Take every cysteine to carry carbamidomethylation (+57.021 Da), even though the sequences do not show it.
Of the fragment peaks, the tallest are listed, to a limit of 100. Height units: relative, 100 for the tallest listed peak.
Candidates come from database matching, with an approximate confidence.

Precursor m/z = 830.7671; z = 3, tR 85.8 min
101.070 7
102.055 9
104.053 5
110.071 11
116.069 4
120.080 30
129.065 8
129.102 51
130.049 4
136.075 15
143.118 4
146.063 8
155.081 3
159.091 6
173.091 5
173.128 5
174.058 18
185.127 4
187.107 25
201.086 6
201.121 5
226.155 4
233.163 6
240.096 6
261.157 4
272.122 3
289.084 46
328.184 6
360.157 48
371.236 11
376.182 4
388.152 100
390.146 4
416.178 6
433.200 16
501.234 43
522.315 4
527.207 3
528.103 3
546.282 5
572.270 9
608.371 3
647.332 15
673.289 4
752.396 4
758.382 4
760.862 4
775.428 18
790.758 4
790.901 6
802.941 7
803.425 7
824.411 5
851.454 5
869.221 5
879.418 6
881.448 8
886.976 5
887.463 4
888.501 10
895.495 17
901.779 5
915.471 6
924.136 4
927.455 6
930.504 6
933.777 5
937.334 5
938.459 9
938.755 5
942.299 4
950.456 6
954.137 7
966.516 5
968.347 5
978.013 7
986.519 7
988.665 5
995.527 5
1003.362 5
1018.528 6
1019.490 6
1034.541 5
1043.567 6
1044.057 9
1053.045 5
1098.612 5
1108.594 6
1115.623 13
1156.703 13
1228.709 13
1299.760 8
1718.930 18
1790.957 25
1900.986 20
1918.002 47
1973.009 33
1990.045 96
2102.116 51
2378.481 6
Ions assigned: 102.055 E immonium | 104.053 M immonium | 120.080 F immonium | 146.063 a1 | 173.091 AE-28 internal | 174.058 b1 | 185.127 LA internal | 201.086 AE internal | 272.122 AEA internal | 289.084 b2 | 328.184 DVL internal | 360.157 a3 | 376.182 y3 | 388.152 b3 | 416.178 y4-17 | 433.200 y4 | 501.234 b4 | 546.282 y5 | 572.270 b5 | 647.332 y6 | 775.428 y7 | 802.941 y15^2 | 851.454 y16-17^2 | 886.976 y17-17^2 | 888.501 y8 | 895.495 y17^2 | 986.519 y19-18^2 | 995.527 y19^2 | 1043.567 y20-17^2 | 1098.612 y10-17 | 1115.623 y10 | 1228.709 y11 | 1299.760 y12 | 1718.930 y16 | 1900.986 y18-18 | 1973.009 y19-17 | 1990.045 y19
Top hit: [+42.0106]-MDVLAEANGTFALNLLKTLGKDN
Reliability: high, 99%
Not ruled out: n/a
Mods: acetylation on the N-terminus
Elemental formula: C109H180N28O36S
Theoretical neutral mass: 2489.2836 Da
Error: -1.6 ppm
Matched intensity: 56%
Cleavages seen: 17 of 22
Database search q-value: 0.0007
Taxon: Homo sapiens
Stretches of unproven order: G9-F11, N14-L15, K21-N23

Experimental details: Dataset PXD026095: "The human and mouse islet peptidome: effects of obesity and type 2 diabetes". The study covers Homo sapiens and Mus musculus. Protease: none. The instrument was Q Exactive.